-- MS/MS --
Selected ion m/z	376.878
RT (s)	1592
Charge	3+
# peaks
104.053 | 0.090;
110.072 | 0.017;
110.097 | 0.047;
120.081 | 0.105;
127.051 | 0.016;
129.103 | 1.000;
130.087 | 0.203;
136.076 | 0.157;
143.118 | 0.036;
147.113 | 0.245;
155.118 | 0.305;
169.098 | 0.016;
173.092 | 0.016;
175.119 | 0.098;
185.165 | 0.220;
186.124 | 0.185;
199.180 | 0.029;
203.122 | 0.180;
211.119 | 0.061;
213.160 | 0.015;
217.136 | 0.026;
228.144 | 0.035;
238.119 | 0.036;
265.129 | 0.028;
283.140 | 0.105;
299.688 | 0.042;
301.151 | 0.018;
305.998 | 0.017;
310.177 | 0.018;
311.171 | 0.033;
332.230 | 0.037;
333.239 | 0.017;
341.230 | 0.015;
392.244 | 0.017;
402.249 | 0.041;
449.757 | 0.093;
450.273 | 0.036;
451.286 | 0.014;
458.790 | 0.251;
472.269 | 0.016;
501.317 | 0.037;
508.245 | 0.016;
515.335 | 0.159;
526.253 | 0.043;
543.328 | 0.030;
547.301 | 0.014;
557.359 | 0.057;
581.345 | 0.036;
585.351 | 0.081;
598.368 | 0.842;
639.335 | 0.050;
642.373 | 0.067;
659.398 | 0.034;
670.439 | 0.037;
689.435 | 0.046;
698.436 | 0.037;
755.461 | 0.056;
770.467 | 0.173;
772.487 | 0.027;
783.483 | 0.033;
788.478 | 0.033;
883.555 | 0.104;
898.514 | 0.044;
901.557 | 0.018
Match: VMDGKPVNIR
Estimated confidence: almost certain
Calculated mass: 1127.6121 Da
Explained intensity: 27%
Bond coverage: 6 of 9
Measured neutral mass: 1127.612 Da
Stretches of unproven order: V1-M2, G4-K5, N8-I9
Interpreted peaks: y(1)+ +R 175.119 | y(3)+ +NI 402.249 | y(4)+ +V 501.317 | y(5)+ +P 598.368 | y(5)++ 299.688 | y(7)+ +GK 783.483 | y(7)++ 392.244 | y(8)+ +D 898.514 | y(8)++ 449.757 | y(5)-NH3+ 581.345 | a(2)+ 203.122 | int. DGK 301.151 | int. PVN 311.171 | M immonium 104.053

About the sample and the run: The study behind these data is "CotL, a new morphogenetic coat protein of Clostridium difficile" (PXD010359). Sample from Clostridioides difficile 630. Sample details: strain: 630; material: spores; extract: total spore proteins, urea 8 M. Proteins were digested with trypsin. Instrument used: Q Exactive HF. Fragmentation used: HCD.